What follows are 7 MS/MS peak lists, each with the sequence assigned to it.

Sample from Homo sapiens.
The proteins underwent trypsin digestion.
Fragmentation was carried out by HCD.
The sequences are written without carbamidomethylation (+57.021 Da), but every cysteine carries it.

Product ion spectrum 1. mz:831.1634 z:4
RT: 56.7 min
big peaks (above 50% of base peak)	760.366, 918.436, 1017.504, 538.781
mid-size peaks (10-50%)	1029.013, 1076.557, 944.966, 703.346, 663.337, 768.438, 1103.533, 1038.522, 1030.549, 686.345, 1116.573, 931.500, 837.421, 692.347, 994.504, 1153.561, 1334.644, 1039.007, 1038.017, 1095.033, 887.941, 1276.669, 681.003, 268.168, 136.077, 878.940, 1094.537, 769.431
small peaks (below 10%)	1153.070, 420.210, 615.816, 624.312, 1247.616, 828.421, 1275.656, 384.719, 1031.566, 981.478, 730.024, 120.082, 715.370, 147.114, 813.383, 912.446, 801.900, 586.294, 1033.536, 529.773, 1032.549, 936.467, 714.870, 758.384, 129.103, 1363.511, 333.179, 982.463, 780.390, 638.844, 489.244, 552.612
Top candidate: HQELRDPTVPGPTSSATNVSMVVSAGPWSGEK
Est. probability: 0.99
From protein: NBPF family member NBPF3 (NBPF3, Q9H094); Position in protein: 37-68
Peak assignments:
129.103 y1-H2O
147.114 y1
333.179 y3
420.210 y4
489.244 b8^2+
529.773 b9-H2O^2+
538.781 b9^2+
615.816 b11^2+
624.312 y12^2+
663.337 b19^3+
692.347 b20^3+
703.346 y6
714.870 b13^2+
715.370 b13^2+ M+1
758.384 b14^2+
760.366 y7
801.900 b15^2+
828.421 b16-H2O^2+
837.421 b16^2+
878.940 b17-H2O^2+
887.941 b17^2+
918.436 y9
944.966 b18^2+
994.504 b19^2+
1017.504 y10
1029.013 b20-H2O^2+
1038.017 b20^2+
1038.522 b20^2+ M+1
1076.557 b9
1094.537 b21-H2O^2+
1095.033 b21-NH3^2+
1103.533 b21^2+
1116.573 y11
1153.070 b22^2+
1247.616 y12
1334.644 y13

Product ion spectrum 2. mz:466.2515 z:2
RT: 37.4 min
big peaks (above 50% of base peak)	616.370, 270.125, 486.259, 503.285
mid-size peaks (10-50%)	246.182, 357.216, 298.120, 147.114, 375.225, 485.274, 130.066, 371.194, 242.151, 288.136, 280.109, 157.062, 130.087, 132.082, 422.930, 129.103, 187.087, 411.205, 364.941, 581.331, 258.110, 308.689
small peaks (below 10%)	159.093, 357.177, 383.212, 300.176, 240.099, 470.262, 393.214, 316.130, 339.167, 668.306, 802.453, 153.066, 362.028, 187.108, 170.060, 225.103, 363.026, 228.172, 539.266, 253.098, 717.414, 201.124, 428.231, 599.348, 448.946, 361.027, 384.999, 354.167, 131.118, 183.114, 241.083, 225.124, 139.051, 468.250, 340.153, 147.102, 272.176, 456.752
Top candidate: Q(+0.98)WLQEVK
Est. probability: 0.99
From protein: Aspartate aminotransferase, mitochondrial (GOT2, P00505); Position in protein: 339-345
Peak assignments:
129.103 y1-H2O
130.087 y1-NH3
147.114 y1
159.093 W immonium
228.172 y2-H2O
240.099 QE-H2O internal
242.151 LQ internal
246.182 y2
258.110 QE internal
288.136 a2
298.120 b2-H2O
300.176 y5-NH3^2+
308.689 y5^2+
316.130 b2
339.167 QEV-H2O internal
357.177 QEV internal
357.216 y3-H2O
371.194 LQE internal
375.225 y3
393.214 y6-NH3^2+
411.205 b3-H2O
428.231 WLQ internal
470.262 LQEV internal
485.274 y4-H2O
486.259 y4-NH3
503.285 y4
539.266 b4-H2O
599.348 y5-NH3
616.370 y5
668.306 b5-H2O
802.453 y6

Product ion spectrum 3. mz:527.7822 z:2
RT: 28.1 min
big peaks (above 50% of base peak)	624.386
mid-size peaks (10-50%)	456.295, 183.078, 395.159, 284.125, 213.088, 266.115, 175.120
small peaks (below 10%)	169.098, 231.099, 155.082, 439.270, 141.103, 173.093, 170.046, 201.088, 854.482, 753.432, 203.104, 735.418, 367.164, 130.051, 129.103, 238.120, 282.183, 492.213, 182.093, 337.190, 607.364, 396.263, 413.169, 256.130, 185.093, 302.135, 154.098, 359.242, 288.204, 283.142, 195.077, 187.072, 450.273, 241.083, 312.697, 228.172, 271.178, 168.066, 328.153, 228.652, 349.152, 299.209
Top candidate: Q(+0.98)ATEPAPALR
Est. probability: 0.99
From protein: Protein O-linked-mannose beta-1,4-N-acetylglucosaminyltransferase 2 (POMGNT2, Q8NAT1); Position in protein: 41-50
Peak assignments:
141.103 PA-CO internal
169.098 PA internal
173.093 a2
175.120 y1
183.078 b2-H2O
201.088 b2
203.104 TE-CO internal
213.088 TE-H2O internal
231.099 TE internal
271.178 y2-NH3
282.183 PAL internal
284.125 b3-H2O
288.204 y2
302.135 b3
312.697 y6^2+
328.153 TEP internal
337.190 PAPA internal
359.242 y3
413.169 b4-H2O
439.270 y4-NH3
450.273 PAPAL internal
456.295 y4
607.364 y6-NH3
624.386 y6
735.418 y7-H2O
753.432 y7
854.482 y8

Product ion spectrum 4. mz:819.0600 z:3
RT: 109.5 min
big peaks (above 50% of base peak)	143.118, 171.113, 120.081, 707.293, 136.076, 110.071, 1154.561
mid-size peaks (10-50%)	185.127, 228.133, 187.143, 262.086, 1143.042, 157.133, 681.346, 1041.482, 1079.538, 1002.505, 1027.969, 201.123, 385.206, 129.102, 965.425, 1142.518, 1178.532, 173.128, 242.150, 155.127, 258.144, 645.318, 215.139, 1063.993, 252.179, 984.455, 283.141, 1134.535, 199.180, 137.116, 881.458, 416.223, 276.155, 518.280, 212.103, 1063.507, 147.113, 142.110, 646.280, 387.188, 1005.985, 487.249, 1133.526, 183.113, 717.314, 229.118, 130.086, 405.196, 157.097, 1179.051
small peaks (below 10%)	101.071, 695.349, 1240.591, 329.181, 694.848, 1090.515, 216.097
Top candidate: VAGTASGTQHAGDFICTVYLEEK selected as M+1
Est. probability: 0.90
From protein: Arf-GAP with Rho-GAP domain, ANK repeat and PH domain-containing protein 1 (ARAP1, Q96P48); Position in protein: 1161-1183
Peak assignments:
101.071 Q immonium
110.071 H immonium
120.081 F immonium
129.102 y1-H2O
130.086 y1-NH3
136.076 Y immonium
143.118 a2
147.113 y1
171.113 b2
173.128 TV-CO internal
183.113 TV-H2O internal
201.123 TV internal
216.097 ASG internal
228.133 b3
258.144 y2-H2O
262.086 CT internal
276.155 y2
329.181 b4
387.188 y3-H2O
405.196 y3
487.249 b6
518.280 y4
645.318 b8
681.346 y5
881.458 y7
984.455 y17^2+
1027.969 y18^2+
1041.482 y8
1063.507 y19^2+
1133.526 y21-H2O^2+
1142.518 y21^2+
1154.561 y9

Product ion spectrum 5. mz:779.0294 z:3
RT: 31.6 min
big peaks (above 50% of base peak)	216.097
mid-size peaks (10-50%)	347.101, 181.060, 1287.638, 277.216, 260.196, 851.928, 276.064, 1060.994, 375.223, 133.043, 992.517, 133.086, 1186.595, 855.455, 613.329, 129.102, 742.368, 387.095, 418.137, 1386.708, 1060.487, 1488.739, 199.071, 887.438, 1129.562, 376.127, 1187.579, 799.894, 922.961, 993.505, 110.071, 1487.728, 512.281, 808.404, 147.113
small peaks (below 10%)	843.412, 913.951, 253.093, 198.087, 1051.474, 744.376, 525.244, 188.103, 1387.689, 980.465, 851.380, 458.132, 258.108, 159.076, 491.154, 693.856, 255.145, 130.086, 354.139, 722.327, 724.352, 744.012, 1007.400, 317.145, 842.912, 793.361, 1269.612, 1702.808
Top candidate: SQCDAASQTVTGHHLETHDLK
Est. probability: 0.99
From protein: A-kinase anchor protein 11 (AKAP11, Q9UKA4); Position in protein: 214-234
Peak assignments:
110.071 H immonium
129.102 y1-H2O
130.086 y1-NH3
133.043 C(cam) immonium
147.113 y1
159.076 AS internal
188.103 a2
198.087 b2-H2O
199.071 b2-NH3
216.097 b2
253.093 HD internal
258.108 DAA internal
260.196 y2
276.064 CD internal
317.145 SQT internal
347.101 CDA internal
354.139 THD internal
375.223 y3
376.127 b3
418.137 CDAA internal
491.154 b4
512.281 y4
613.329 y5
693.856 y12^2+
724.352 y6-H2O
742.368 y6
744.376 y13^2+
799.894 y14-NH3^2+
808.404 y14^2+
842.912 y15-H2O^2+
843.412 y15-NH3^2+
851.928 y15^2+
855.455 y7
887.438 y16^2+
913.951 y17-H2O^2+
922.961 y17^2+
980.465 y18^2+
992.517 y8
1051.474 y19-H2O^2+
1060.487 y19^2+
1060.994 y19^2+ M+1
1129.562 y9
1186.595 y10
1287.638 y11
1386.708 y12

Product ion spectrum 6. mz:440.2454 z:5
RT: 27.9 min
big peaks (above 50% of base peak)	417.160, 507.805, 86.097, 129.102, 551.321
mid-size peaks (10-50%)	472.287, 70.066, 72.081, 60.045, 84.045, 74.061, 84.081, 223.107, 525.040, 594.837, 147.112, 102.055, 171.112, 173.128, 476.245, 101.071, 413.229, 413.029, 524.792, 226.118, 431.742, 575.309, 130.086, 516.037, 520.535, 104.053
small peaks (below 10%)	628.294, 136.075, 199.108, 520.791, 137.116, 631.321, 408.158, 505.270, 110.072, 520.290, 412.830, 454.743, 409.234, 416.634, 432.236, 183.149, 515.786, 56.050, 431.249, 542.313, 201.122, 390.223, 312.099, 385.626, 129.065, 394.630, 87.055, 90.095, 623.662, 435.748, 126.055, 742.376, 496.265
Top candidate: TPIKPQQSESSASRPTLNKK
Est. probability: 0.90
From protein: HEAT repeat-containing protein 6 (HEATR6, Q6AI08); Position in protein: 297-316
Peak assignments:
60.045 S immonium
70.066 P immonium
74.061 y1^2+
84.045 E-H2O immonium
84.081 K-NH3 immonium
86.097 L/I immonium
87.055 N immonium
101.071 Q immonium
102.055 E immonium
129.102 y1-H2O
130.086 y1-NH3
147.112 y1
171.112 a2
199.108 b2
431.742 b8-H2O^2+
432.236 b8-NH3^2+
472.287 y8^2+
496.265 b9-H2O^2+
505.270 b9^2+
507.805 y9^2+
542.313 y10-H2O^2+
551.321 y10^2+
594.837 y11^2+

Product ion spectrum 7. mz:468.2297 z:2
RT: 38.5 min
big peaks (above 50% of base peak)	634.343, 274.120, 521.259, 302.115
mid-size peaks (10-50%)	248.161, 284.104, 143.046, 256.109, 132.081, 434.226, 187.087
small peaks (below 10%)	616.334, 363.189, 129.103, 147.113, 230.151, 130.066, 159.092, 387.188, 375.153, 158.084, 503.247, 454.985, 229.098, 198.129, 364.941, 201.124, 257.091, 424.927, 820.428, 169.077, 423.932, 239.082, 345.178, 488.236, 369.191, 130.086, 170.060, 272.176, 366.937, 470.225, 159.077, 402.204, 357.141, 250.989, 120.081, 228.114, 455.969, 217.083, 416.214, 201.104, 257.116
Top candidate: N(+0.98)WLSADTK
Est. probability: 0.99
From protein: Anillin (ANLN, Q9NQW6); Position in protein: 1085-1092
Peak assignments:
129.103 y1-H2O
130.086 y1-NH3
147.113 y1
159.077 SA internal
159.092 W immonium
201.124 LS internal
217.083 DT internal
230.151 y2-H2O
248.161 y2
274.120 a2
284.104 b2-H2O
302.115 b2
345.178 y3-H2O
363.189 y3
375.153 SADT internal
387.188 LSAD internal
402.204 y7-NH3^2+
416.214 y4-H2O
434.226 y4
503.247 y5-H2O
521.259 y5
616.334 y6-H2O
634.343 y6
820.428 y7